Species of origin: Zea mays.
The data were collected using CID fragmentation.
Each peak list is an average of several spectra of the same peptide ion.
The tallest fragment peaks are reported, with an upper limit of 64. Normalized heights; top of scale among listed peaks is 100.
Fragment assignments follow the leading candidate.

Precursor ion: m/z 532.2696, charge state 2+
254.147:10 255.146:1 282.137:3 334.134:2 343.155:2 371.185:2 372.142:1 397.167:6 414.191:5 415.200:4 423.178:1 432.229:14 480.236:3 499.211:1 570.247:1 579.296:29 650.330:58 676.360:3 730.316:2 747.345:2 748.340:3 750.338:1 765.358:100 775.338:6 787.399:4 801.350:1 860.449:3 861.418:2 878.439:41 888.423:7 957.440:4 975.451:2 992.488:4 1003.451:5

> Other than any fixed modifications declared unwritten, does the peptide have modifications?
No, none.

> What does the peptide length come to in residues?
The peptide is 9 residues long.

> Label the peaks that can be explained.
432.229 y3 +WAR, 579.296 y4 +F, 650.330 y5 +A, 765.358 y6 +D, 878.439 y7 +I, 992.488 y8 +N, 414.191 b4, 415.200 y3-NH3, 747.345 y6-H2O, 861.418 y7-NH3, 975.451 y8-NH3, 282.137 b3-NH3, 397.167 b4-NH3, 801.350 b7-NH3, 334.134 int(DAF), 343.155 int(NID)

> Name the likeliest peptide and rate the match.
ANIDAFWAR
How sure: firm, 99%

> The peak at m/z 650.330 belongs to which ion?
Peak m/z 650.330 -> y5: the last 5 residues (AFWAR), charge 1+.

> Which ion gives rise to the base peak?
What appears at m/z 765.358 is y6, namely the last 6 residues (DAFWAR), charge 1+.

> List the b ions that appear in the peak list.
b4.